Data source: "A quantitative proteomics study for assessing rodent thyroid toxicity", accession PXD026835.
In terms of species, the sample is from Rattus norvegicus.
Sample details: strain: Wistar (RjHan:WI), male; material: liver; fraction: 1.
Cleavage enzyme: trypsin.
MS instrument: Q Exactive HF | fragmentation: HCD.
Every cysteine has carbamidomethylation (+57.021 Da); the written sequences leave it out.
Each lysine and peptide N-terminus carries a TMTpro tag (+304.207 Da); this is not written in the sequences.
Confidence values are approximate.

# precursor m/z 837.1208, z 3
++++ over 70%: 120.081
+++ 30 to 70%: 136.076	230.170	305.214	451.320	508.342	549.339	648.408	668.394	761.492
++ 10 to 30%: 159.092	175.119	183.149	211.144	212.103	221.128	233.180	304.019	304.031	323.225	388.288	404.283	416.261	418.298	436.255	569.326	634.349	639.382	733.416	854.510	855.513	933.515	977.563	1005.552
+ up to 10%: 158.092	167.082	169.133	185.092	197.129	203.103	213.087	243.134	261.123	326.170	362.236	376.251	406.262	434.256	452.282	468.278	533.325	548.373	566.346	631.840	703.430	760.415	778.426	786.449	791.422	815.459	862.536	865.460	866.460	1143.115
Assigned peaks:
451.320 y1 +K
508.342 y2 +G
639.382 y3 +M
786.449 y4 +F
933.515 y5 +F
436.255 b1 +M
549.339 b2 +L
648.408 b3 +V
761.492 b4 +I
862.536 b5 +T
977.563 b6 +D
120.081 Imm-F
305.214 cleaved tag
What it could be:
1. MLVITDNNGQSVFFMGK - 99%
Theoretical neutral mass: 2508.3366 Da
Precursor error: +1.6 ppm
Matched intensity: 42%
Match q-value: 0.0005
Measured neutral mass: 2508.341 Da
Peptide ends: one end was not made by the enzyme